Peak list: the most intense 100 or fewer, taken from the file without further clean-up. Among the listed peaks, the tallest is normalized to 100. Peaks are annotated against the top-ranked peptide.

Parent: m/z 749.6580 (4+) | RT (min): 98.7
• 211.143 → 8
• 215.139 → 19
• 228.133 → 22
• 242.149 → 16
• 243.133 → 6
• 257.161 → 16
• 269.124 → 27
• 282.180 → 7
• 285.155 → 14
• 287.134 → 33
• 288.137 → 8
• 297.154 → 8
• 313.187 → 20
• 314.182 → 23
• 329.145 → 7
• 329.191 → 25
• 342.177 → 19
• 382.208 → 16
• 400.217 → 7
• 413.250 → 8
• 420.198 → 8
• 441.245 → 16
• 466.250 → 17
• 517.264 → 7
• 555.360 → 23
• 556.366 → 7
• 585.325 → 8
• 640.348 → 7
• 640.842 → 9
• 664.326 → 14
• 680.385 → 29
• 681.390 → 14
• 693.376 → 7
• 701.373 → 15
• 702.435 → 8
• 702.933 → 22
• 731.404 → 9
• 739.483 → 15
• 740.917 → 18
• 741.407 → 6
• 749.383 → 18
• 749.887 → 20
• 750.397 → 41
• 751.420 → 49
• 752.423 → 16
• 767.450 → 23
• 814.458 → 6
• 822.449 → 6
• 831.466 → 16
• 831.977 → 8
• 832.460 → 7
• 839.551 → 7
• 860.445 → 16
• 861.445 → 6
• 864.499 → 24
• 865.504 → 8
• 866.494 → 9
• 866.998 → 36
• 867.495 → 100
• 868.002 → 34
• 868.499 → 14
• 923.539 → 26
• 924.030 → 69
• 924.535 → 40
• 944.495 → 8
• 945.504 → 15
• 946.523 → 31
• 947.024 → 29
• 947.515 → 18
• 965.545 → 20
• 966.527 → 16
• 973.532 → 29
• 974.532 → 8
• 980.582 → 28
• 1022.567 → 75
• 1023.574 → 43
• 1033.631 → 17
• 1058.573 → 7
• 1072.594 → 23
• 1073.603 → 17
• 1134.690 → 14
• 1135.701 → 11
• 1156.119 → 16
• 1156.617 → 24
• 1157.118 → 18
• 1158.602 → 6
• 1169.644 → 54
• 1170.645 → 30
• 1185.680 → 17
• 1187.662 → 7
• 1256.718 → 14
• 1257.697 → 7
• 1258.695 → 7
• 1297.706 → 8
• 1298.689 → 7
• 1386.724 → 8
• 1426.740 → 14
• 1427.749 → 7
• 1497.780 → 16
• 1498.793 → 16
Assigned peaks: {"329.191": "y3", "466.250": "y4", "680.385": "y6", "751.420": "y7", "864.499": "y8", "965.545": "y9", "1022.567": "y10", "1169.644": "y11", "585.325": "y11^2+", "1297.706": "y12", "1426.740": "y13", "1497.780": "y14", "946.523": "y18^2+", "1156.119": "y22^2+", "228.133": "b3", "285.155": "b4", "342.177": "b5", "441.245": "b6", "517.264": "b11^2+", "693.376": "b15^2+", "1158.602": "b24^2+", "640.348": "y12-H2O^2+", "640.842": "y12-NH3^2+", "973.532": "y19-NH3^2+", "740.917": "b16-H2O^2+", "741.407": "b16-NH3^2+", "257.161": "a4", "314.182": "a5", "413.250": "a6", "282.180": "int. APL", "288.137": "int. GVM", "329.145": "int. AEQ", "420.198": "int. PNHA", "681.390": "y6 isotope", "752.423": "y7 isotope", "865.504": "y8 isotope", "947.024": "y18^2+ isotope", "1023.574": "y10 isotope", "1156.617": "y22^2+ isotope", "1157.118": "y22^2+ 2nd isotope", "1170.645": "y11 isotope", "1427.749": "y13 isotope", "1498.793": "y14 isotope"}
Possible peptides:
#1 VGAGGVMLPNHAPLAIAEQFGTLATIHGPR (prob. 90%)
PTMs: none
Chemical formula: C134H215N39O37S
Calculated mass: 2994.5862 Da
Error: +5.6 ppm
Explained intensity: 45%
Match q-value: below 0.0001
Protein: Luciferase-like monooxygenase (Pden_0403, A1AZ23)
Position in protein: 71-100
Protein's organism: Paracoccus denitrificans
Precursor neutral mass: 2994.603 Da

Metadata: The sample derives from Paracoccus denitrificans SD1. Recorded for this sample: material: cells. Protein digestion was performed with trypsin. Acquired on Orbitrap Exploris 480 with HCD.